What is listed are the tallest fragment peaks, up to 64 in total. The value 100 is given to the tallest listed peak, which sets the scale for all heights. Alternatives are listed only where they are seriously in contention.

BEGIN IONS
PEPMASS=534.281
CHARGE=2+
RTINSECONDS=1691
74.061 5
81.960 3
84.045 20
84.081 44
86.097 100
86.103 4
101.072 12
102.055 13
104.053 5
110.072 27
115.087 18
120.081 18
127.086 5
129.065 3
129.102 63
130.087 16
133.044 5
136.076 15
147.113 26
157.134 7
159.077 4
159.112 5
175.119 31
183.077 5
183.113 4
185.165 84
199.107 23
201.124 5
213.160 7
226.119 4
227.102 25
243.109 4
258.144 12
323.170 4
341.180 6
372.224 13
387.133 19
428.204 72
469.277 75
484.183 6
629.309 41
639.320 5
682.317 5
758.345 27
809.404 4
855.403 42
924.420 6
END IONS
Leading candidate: VLPEC(+57.02)PPQK
Probability correct: 99%
PTMs: carbamidomethylation on C5
Matched intensity: 79%
Matched peaks:
84.045 E-18 immonium
84.081 K-17 immonium
86.097 L/I immonium
101.072 Q immonium
102.055 E immonium
129.102 y1-18
130.087 y1-17
133.044 C(cam) immonium
147.113 y1
185.165 a2
199.107 int PE-28
213.160 b2
226.119 int PQ
227.102 int PE
258.144 y2-17
323.170 int PPQ
372.224 y3
387.133 int PEC(+57.02)
428.204 y7^2
469.277 y4
484.183 int PEC(+57.02)P
629.309 y5
758.345 y6
855.403 y7

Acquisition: The analysed material came from Dreissena polymorpha. Digestion enzyme: trypsin. Instrument | Q Exactive.